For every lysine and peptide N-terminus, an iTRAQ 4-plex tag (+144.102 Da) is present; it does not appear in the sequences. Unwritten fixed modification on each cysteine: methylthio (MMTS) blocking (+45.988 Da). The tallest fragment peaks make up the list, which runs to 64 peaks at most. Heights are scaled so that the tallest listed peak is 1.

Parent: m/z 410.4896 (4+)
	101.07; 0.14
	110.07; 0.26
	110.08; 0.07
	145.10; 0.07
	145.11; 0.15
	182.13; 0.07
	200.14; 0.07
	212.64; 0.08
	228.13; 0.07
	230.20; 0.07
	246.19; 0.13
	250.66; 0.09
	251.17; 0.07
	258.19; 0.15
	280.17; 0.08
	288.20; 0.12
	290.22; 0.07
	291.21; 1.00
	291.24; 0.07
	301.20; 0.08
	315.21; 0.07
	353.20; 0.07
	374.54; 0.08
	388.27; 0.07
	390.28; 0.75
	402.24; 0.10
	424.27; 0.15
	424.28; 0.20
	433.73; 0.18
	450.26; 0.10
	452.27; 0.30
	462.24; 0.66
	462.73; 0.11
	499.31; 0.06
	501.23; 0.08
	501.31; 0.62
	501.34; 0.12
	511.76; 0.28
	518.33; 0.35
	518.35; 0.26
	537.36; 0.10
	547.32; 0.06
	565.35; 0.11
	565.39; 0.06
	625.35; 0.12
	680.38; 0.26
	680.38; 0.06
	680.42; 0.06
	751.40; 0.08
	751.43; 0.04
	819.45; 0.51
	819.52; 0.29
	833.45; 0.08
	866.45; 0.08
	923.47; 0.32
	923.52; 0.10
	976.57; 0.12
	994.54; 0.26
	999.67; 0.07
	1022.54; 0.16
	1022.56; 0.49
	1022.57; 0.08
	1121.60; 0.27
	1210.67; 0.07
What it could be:
1. LGHIDADGVVQVK, 99%
Modifications: only the fixed ones; Molecular formula: C67[13C]6H123N19[15N]2O21; Theoretical neutral mass: 1637.9344 Da; Precursor error: -3.1 ppm; Observed mass: 1637.929 Da
Peak identities: {"101.07": "immonium Q", "110.07": "immonium H", "228.13": "int VQ", "230.20": "a1", "258.19": "b1", "291.21": "y1", "315.21": "b2", "390.28": "y2", "424.28": "a3", "433.73": "b7^2+", "452.27": "b3", "462.24": "b8^2+", "501.31": "y3-17", "518.35": "y3", "537.36": "a4", "565.35": "b4", "625.35": "b11^2+", "680.38": "b5", "751.43": "b6", "866.45": "b7", "923.47": "b8", "994.54": "a9", "1022.54": "b9", "1121.60": "b10"}

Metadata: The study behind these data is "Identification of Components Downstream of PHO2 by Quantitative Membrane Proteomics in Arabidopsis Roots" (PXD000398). The material is from Arabidopsis thaliana. The sample: material: root; fraction: SCX fraction 48. Cleaved with trypsin. The instrument was TripleTOF 5600.